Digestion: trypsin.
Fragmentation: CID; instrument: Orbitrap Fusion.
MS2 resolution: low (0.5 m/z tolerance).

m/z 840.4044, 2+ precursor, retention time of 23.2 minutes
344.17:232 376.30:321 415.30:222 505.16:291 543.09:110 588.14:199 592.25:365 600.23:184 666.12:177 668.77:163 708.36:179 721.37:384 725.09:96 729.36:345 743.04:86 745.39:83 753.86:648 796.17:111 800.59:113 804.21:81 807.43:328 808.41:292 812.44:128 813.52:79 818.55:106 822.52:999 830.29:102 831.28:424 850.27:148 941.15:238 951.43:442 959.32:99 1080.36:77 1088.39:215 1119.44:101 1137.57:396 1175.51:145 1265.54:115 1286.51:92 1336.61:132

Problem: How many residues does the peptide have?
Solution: 12 residues in total.

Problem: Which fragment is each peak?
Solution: y1 (376.30) | y2 (505.16) | y3 (592.25) | y4 (721.37) | y5 (850.27) | y6 (951.43) | y7 (1080.36) | y8 (1137.57) | y9 (1265.54) | y10 (1336.61) | y10²⁺ (668.77) | y11²⁺ (753.86) | b2 (344.17) | b3 (415.30) | b4 (543.09) | b5 (600.23) | b6 (729.36) | b7 (830.29) | b8 (959.32) | b9 (1088.39) | b10 (1175.51) | y8-H2O (1119.44) | b11-H2O (1286.51) | precursor-H2O²⁺ (831.28)

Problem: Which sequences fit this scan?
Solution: (+42.01)-MK(+42.01)AQGETEESEK(+229.16) [confident]